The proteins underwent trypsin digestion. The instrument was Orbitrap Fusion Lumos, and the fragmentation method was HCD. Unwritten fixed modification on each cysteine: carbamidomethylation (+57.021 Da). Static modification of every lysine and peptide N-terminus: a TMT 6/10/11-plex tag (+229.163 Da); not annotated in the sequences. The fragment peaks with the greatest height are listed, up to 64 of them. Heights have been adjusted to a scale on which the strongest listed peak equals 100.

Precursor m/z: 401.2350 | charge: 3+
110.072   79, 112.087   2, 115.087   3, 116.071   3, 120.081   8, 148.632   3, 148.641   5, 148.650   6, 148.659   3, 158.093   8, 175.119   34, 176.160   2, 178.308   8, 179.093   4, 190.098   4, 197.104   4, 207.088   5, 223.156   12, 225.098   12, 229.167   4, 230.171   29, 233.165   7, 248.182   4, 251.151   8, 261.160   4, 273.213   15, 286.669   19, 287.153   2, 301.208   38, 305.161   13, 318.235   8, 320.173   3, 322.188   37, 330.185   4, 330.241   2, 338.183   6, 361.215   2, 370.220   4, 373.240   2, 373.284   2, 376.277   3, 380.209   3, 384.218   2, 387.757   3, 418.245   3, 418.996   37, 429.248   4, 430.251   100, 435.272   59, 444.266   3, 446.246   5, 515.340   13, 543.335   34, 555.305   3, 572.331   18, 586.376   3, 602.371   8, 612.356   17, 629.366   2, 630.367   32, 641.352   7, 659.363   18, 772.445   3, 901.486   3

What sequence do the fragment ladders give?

The neutral mass is 1200.683 Da for the 3+ precursor at m/z 401.2350.

Series: y; read from: C-terminus; start: water plus a proton (19.018):
y1 175.119: +156.101 = R
y2 322.188: +147.069 = F
y3 435.272: +113.084 = L/I
y4 572.331: +137.059 = H
y5 659.363: +87.032 = S
y6 772.445: +113.082 = L/I
y7 901.486: +129.041 = E
What remains between the final y ion and the whole peptide (MH+)? 300.20 = A with the terminal +229.16

b series from the N-terminal end, starting value H+ (1.007):
b1 301.208: +300.201 = A with the terminal +229.16
b2 430.251: +129.043 = E
b3 543.335: +113.084 = L/I
b4 630.367: +87.032 = S

Spectrum assigned to AEISHIFR (calc. 1200.682 Da). Telling L from I takes more than these masses.

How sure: high
Fragment matches:
y1: 175.119
y2: 322.188
y3: 435.272
y4: 572.331
y4^2+: 286.669
y5: 659.363
y5^2+: 330.185
y6: 772.445
y7: 901.486
b1: 301.208
b2: 430.251
b3: 543.335
b4: 630.367
b5^2+: 384.218
y1-NH3: 158.093
y2-NH3: 305.161
y3-NH3: 418.245
y4-NH3: 555.305
y5-H2O: 641.352
b4-H2O: 612.356
a1: 273.213
a3: 515.340
a4: 602.371
internal SH-CO: 197.104
internal SH-H2O: 207.088
internal HI-CO: 223.156
internal SH: 225.098
internal IF-CO: 233.165
internal HI: 251.151
internal IF: 261.160
internal ISH-H2O: 320.173
internal ISH: 338.183
immonium H: 110.072
immonium R-NH3: 112.087
immonium F: 120.081
cleaved tag: 230.171